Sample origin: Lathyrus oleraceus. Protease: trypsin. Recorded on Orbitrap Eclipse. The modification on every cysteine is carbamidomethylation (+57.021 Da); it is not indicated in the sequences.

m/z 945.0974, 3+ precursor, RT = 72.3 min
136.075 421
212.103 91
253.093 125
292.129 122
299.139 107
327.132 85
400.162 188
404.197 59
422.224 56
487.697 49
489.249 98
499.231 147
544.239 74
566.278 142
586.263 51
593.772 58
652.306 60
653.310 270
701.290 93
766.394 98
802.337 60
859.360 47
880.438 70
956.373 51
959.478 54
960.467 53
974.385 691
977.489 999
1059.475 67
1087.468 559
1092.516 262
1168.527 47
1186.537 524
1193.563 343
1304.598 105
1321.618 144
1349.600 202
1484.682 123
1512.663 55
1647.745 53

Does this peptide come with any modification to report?
Modifications to report: none.

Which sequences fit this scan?
DHFVSDTGDIVYYQTDPNLSGSSTSK [near certain]

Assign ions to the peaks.
136.08 [Y immonium]; 212.10 [int PN]; 253.09 [b2]; 292.13 [int YQ]; 299.14 [int YY-CO]; 327.13 [int YY]; 400.16 [b3]; 422.22 [y4]; 487.70 [b9++]; 489.25 [y10++]; 499.23 [b4]; 544.24 [b10++]; 566.28 [y6]; 586.26 [b5]; 593.77 [b11++]; 652.31 [y13-H2O++]; 653.31 [y7]; 701.29 [b6]; 766.39 [y8]; 802.34 [b7]; 859.36 [b8]; 880.44 [y9]; 956.37 [b9-H2O]; 959.48 [y10-H2O]; 960.47 [y10-NH3]; 974.39 [b9]; 977.49 [y10]; 1059.48 [a10]; 1087.47 [b10]; 1092.52 [y11]; 1168.53 [b11-H2O]; 1186.54 [b11]; 1193.56 [y12]; 1304.60 [y13-NH3]; 1321.62 [y13]; 1349.60 [b12]; 1484.68 [y14]; 1512.66 [b13]; 1647.75 [y15]

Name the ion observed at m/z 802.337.
The annotation at m/z 802.337 is b7, which stands for the first 7 residues (DHFVSDT), charge 1+.

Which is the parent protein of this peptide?
Omega-3 fatty acid desaturase (KIW84_076713, A0A9D4VX86, Pisum sativum), residues 413 to 438.

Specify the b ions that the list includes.
b2, b3, b4, b5, b6, b7, b8, b9, b10, b11, b12 and b13.